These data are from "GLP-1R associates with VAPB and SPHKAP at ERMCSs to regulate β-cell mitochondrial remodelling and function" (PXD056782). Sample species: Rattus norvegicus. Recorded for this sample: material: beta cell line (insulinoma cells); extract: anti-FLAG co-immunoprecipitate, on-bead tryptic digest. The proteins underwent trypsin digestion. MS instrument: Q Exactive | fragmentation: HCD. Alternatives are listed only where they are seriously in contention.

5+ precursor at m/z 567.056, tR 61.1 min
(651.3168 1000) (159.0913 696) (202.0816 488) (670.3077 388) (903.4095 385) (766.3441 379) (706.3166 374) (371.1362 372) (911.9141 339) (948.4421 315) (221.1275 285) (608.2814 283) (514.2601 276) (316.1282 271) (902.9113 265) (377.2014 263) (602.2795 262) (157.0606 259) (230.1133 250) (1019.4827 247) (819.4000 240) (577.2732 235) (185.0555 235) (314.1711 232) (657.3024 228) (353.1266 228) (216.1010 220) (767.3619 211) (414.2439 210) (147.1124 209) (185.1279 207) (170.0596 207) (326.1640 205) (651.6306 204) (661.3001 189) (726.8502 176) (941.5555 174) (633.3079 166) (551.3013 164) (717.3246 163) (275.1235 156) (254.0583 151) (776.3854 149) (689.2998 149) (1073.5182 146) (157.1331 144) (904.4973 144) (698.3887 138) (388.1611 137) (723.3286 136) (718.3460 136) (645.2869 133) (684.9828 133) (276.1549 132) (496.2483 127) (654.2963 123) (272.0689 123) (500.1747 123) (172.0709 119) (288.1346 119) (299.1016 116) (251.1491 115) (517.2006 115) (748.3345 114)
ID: SNWEAGNTFTCSVLHEGLHN[Ammonia-loss]HHTEK
Reliability: 35%
Runners-up: none of these - 65%
Measured neutral mass: 2830.244 Da
Annotation: 147.1124 y1; 276.1549 y2; 377.2014 y3; 514.2601 y4; 651.3168 y5; 326.1640 y5 2+; 748.3345 y6; 661.3001 y11 2+; 202.0816 b2; 388.1611 b3; 517.2006 b4; 496.2483 y4-H2O; 633.3079 y5-H2O; 185.0555 b2-NH3; 371.1362 b3-NH3; 500.1747 b4-NH3; 159.0913 imm. W